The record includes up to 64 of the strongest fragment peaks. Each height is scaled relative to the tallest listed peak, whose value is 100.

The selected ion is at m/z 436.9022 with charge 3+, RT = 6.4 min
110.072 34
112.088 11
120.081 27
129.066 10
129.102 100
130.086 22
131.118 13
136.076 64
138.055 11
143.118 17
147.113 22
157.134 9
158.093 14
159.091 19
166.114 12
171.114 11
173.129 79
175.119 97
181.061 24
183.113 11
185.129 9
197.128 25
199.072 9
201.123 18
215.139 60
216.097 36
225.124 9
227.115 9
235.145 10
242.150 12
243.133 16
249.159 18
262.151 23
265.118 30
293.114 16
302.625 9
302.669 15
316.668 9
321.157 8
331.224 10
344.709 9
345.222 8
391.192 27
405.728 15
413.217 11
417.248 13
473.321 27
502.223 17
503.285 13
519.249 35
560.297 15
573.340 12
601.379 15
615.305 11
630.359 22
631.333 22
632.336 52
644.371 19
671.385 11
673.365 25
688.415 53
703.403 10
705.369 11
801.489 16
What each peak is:
147.113: y1 +K
473.321: y4 +GLR
601.379: y5 +Q
688.415: y6 +S
344.709: y6++
801.489: y7 +I
216.097: b2 +SQ
129.102: y1-H2O
130.086: y1-NH3
671.385: y6-NH3
199.072: b2-NH3
112.088: Imm-R-NH3
136.076: Imm-Y
Assignment: SQEYISQGLRK, probability 99%
PTMs: none
Chemical formula: C56H93N17O19
Monoisotopic mass: 1307.6834 Da
Error: +1.1 ppm
Intensity explained: 28%
Observed mass: 1307.685 Da
Specificity: one end was not made by the enzyme
Stretches of unproven order: S1-Q2, E3-Y4, G8-R10

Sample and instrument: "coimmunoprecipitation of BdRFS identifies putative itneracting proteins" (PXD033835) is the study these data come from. This sample is of Brachypodium distachyon origin. The sample: material: leaf; health: healthy; extract: co-immunoprecipitation eluate, in-gel trypsin digest. Digestion enzyme: trypsin. Acquired on Q Exactive HF with HCD.